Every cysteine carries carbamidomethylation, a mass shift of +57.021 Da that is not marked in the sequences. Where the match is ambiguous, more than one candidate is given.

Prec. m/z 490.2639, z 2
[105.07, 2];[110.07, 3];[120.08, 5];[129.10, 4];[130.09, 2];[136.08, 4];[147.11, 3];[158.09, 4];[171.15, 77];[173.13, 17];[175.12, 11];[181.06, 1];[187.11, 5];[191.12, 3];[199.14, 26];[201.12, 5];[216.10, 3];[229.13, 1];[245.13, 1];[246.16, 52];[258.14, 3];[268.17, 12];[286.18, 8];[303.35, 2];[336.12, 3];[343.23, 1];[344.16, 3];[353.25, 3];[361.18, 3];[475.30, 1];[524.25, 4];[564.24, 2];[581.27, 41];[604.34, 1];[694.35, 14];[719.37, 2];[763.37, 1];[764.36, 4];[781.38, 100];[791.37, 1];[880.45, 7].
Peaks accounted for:
m/z 175.12: y1 +R
m/z 246.16: y2 +A
m/z 361.18: y3 +D
m/z 524.25: y4 +Y
m/z 581.27: y5 +G
m/z 694.35: y6 +I
m/z 781.38: y7 +S
m/z 880.45: y8 +V
m/z 199.14: b2 +VV
m/z 286.18: b3 +S
m/z 158.09: y1-NH3
m/z 229.13: y2-NH3
m/z 344.16: y3-NH3
m/z 564.24: y5-NH3
m/z 763.37: y7-H2O
m/z 764.36: y7-NH3
m/z 268.17: b3-H2O
m/z 171.15: a2
m/z 173.13: int(SI-CO)
m/z 187.11: int(VS)
m/z 201.12: int(SI)
m/z 258.14: int(SIG)
m/z 336.12: int(GYD)
m/z 136.08: immonium Y
Candidates:
- VVSIGYDAR (very high, 99%)
Modifications: none
Formula: C43H70N12O14
Calculated monoisotopic mass: 978.5134 Da
Explained intensity: 91%
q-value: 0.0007
Order not fixed by the main ion series: none

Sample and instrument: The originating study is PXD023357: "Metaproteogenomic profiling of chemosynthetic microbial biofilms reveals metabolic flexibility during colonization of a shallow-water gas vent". Experimental condition: organism: microbial mat metagenome (Epsilon- and Gammaproteobacteria); material: filamentous microbial biofilm; setting: shallow-water marine gas vent, about 3 m depth; extract: total protein, Laemmli buffer and urea, in-gel trypsin digest; method: label-free nanoLC-MS/MS, C18, Q Exactive HF, data-dependent acquisition. The proteins were cleaved with trypsin.